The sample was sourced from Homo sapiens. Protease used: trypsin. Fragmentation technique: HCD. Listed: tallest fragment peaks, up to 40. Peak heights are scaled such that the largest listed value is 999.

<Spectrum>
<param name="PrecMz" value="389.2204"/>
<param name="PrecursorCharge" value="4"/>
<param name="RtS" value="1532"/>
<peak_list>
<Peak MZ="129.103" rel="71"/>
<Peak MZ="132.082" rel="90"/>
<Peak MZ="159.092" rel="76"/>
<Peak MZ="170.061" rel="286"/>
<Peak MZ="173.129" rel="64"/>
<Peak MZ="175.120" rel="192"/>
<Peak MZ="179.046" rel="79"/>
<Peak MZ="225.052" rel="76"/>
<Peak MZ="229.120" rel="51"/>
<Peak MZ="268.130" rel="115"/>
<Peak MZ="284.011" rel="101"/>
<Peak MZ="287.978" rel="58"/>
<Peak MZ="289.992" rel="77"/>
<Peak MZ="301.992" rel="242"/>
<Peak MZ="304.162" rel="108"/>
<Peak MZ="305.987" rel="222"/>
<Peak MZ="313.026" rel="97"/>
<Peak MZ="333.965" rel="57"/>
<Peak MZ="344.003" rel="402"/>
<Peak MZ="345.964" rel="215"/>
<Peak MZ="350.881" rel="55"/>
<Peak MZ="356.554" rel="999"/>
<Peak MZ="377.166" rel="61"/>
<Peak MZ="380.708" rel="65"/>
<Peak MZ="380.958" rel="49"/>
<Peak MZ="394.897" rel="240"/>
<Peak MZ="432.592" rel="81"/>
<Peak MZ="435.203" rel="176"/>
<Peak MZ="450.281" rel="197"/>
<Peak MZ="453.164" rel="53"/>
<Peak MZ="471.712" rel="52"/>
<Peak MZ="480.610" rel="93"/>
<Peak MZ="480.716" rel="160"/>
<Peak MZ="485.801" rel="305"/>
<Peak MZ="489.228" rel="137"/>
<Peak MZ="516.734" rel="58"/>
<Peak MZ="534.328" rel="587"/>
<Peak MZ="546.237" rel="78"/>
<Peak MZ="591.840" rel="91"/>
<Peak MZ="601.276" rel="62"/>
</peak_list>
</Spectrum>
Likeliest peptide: NGSLDPAKRAQLQR
ID confidence: confident, 99%
Monoisotopic mass: 1552.8434 Da
Precursor mass error: +5.8 ppm
Bond coverage: 7 of 13
From protein: DNA-binding protein SMUBP-2 (IGHMBP2, P38935)
Organism: Homo sapiens
Fragment annotation: y1 = 175.12, int. LD = 229.12, y9+++ = 356.55, y10+++ = 394.90, y11+++ = 432.59, y7++ = 450.28, y13+++ = 480.61, y8++ = 485.80, y9++ = 534.33, y10++ = 591.84